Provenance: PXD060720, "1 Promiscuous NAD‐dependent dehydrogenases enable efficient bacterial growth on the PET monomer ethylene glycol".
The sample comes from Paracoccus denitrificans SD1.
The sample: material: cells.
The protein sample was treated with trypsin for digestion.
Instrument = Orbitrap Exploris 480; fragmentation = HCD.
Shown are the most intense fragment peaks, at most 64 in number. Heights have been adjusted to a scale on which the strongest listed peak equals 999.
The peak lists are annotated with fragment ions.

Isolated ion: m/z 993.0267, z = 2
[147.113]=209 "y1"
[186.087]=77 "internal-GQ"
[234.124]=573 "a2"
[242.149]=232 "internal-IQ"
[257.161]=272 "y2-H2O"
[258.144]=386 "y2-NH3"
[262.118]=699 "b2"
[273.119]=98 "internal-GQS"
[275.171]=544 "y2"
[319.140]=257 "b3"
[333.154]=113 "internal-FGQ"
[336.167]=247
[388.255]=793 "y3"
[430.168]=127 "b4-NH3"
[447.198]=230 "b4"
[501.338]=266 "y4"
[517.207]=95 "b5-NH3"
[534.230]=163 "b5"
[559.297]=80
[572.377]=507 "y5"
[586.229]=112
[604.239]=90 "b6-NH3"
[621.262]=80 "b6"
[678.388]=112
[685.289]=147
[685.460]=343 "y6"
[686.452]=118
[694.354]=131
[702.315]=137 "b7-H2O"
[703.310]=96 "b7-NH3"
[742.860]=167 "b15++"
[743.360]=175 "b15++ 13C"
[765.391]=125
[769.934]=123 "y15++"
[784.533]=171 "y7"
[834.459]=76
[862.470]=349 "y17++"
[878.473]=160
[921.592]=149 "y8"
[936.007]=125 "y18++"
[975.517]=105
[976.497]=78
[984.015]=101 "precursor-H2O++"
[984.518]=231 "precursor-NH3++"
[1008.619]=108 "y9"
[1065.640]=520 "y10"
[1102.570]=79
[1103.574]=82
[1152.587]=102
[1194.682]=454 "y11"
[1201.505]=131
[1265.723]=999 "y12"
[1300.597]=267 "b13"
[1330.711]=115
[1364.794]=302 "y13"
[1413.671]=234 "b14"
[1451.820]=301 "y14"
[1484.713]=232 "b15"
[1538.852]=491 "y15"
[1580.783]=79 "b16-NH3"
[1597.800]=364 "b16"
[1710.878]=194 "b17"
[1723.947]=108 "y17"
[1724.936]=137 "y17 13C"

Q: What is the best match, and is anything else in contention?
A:
* NFGQSSVAEGSHVIAIIQK (prob. 99%)

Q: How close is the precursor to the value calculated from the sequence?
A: We calculate m/z 993.0262, so the error is +0.5 ppm.

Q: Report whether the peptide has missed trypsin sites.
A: Missed sites: 0.

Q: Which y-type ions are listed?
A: y1, y2, y3, y4, y5, y6, y7, y8, y9, y10, y11, y12, y13, y14, y15, y17 and y18.